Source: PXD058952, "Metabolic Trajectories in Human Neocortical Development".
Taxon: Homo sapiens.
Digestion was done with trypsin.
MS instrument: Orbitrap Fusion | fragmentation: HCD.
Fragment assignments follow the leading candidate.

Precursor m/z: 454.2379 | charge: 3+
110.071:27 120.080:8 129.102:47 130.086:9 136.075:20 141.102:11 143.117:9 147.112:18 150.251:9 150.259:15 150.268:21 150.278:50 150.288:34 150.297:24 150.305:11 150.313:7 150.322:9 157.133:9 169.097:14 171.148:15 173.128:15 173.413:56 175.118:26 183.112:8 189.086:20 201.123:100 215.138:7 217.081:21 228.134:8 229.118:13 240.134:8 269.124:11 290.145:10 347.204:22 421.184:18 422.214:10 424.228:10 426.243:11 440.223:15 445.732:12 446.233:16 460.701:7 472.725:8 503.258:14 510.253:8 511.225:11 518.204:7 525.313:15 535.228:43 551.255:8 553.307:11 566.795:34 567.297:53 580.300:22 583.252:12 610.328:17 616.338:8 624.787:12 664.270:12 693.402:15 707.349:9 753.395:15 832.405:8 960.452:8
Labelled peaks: 110.071 Imm-H | 129.102 y1-H2O | 130.086 y1-NH3 | 147.112 y1 | 201.123 a2 | 229.118 b2 | 445.732 y7^2+ | 503.258 y4 | 510.253 y8^2+ | 566.795 y9^2+ | 616.338 y5 | 753.395 y6
Peptide: DILEHHLQNNK - confident
Modifications: none | Molecular formula: C58H93N19O19 | Calculated monoisotopic mass: 1359.6895 Da | Matched intensity: 27% | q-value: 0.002 | Protein: Nesprin-2 (SYNE2, Q8WXH0) | Protein positions: 1124-1134 | Species: Homo sapiens | Precursor neutral mass: 1359.692 Da | Order not fixed by the main ion series: D1-I2, Q8-N10